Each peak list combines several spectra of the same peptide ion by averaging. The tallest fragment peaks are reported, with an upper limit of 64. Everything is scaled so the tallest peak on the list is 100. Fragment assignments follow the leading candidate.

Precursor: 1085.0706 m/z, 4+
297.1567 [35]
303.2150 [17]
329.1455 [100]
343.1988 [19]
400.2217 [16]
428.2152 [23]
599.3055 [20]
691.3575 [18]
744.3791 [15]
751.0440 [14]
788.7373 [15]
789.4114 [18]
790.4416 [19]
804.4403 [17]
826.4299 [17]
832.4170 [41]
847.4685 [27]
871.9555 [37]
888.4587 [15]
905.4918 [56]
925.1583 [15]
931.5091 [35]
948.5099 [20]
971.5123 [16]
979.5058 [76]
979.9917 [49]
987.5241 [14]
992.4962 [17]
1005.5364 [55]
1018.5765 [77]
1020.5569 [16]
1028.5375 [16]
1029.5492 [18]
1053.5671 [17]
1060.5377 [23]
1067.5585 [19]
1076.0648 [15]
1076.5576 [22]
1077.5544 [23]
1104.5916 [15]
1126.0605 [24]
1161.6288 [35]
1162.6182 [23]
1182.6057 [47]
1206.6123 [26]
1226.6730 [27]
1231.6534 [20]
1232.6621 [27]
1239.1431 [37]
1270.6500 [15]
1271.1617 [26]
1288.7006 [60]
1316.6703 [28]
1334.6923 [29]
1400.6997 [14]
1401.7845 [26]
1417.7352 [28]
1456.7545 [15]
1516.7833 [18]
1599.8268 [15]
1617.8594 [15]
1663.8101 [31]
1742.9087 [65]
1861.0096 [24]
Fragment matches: y8 at 1018.5765 | b25 3+ at 979.5058 | y11 at 1288.7006 | y7 at 905.4918 | b20 2+ at 1182.6057 | b21 2+ at 1239.1431 | internal PQA at 297.1567 | b15 2+ at 847.4685 | y12 at 1401.7845 | b19 2+ at 1126.0605 | y16 at 1861.0096 | b18 2+ at 1060.5377 | b26-NH3 2+ at 1516.7833 | y5 at 691.3575 | y6 at 804.4403 | y2 at 303.2150 | b21 3+ at 826.4299 | b20 3+ at 788.7373 | y7-NH3 at 888.4587 | b24 3+ at 925.1583 | b19 3+ at 751.0440
Top hit: LPAVNNIYELREPIAEC[Carbamidomethyl]HMLLPQAYLGNVITLC[Carbamidomethyl]VEKR
Estimated confidence: very likely, 90%
Could also be: -
Modified residues: carbamidomethylation on C17 and carbamidomethylation on C33
Calculated monoisotopic mass: 4336.2534 Da
Intensity explained: 37%
Bonds covered: 13 of 36
Stretches of unproven order: L1-A15, E16-H18, P22-A24, G27-V29, C33-E35, K36-R37

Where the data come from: Sample: Escherichia coli. Fragmentation type: HCD.